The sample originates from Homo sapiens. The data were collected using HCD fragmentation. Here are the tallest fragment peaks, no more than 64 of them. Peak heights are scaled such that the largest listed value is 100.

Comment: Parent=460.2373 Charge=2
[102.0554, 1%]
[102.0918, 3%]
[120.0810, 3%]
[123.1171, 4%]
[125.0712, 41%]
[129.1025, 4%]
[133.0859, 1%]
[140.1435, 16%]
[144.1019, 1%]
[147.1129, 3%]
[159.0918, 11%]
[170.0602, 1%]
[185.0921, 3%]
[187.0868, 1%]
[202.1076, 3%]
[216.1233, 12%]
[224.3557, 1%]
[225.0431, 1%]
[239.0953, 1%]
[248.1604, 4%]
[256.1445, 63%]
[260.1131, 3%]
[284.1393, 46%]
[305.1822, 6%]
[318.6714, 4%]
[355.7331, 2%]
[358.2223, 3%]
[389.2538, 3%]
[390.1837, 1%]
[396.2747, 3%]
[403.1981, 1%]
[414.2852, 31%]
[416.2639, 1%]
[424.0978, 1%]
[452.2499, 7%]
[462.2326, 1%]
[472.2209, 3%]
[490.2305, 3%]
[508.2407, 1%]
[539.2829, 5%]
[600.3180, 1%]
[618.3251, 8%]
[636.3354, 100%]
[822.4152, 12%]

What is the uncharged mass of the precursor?
918.460 Da, found by subtracting 1.00728 from the m/z and multiplying the difference by 2.

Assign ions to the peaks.
147.1129 [y1 +K], 248.1604 [y2 +T], 305.1822 [y3 +G], 452.2499 [y4 +F], 539.2829 [y5 +S], 636.3354 [y6 +P], 318.6714 [y6++], 822.4152 [y7 +W], 284.1393 [b2 +PW], 129.1025 [y1-H2O], 618.3251 [y6-H2O], 403.1981 [y7-NH3++], 256.1445 [a2], 185.0921 [int PS], 490.2305 [int PSFGT], 120.0810 [immonium F], 159.0918 [immonium W]

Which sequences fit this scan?
1) PWPSFGTK (99%)